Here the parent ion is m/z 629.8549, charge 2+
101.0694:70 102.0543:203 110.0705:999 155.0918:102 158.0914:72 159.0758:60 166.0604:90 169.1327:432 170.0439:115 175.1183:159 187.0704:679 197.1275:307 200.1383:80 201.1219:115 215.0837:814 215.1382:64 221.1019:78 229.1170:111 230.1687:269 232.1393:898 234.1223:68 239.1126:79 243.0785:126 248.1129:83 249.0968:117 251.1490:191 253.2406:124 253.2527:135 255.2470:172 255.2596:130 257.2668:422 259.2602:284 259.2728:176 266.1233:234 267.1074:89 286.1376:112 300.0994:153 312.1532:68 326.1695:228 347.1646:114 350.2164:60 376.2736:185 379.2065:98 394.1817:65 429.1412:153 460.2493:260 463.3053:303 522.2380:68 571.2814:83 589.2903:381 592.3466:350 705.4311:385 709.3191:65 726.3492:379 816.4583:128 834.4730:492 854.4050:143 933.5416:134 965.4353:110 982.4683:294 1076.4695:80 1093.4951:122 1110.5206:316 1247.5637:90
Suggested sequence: LDPVELESK[TMT6plex]
Certainty: 99%
Modifications: a TMT 6/10/11-plex tag on K9
Precursor error: -5.3 ppm
Intensity explained: 21%
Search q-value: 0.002
Organism: Mytilus galloprovincialis
Order not fixed by the main ion series: L1-D2
Assigned peaks: {"102.0543": "imm(E)", "201.1219": "a2", "229.1170": "b2", "230.1687": "whole tag", "326.1695": "b3", "376.2736": "y1", "463.3053": "y2", "592.3466": "y3", "705.4311": "y4", "816.4583": "y5-H2O", "834.4730": "y5", "933.5416": "y6"}

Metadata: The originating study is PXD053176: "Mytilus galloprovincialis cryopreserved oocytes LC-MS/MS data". The sample was sourced from Mytilus galloprovincialis. Enzymatic digestion was performed using trypsin. Instrument | LTQ Orbitrap Elite.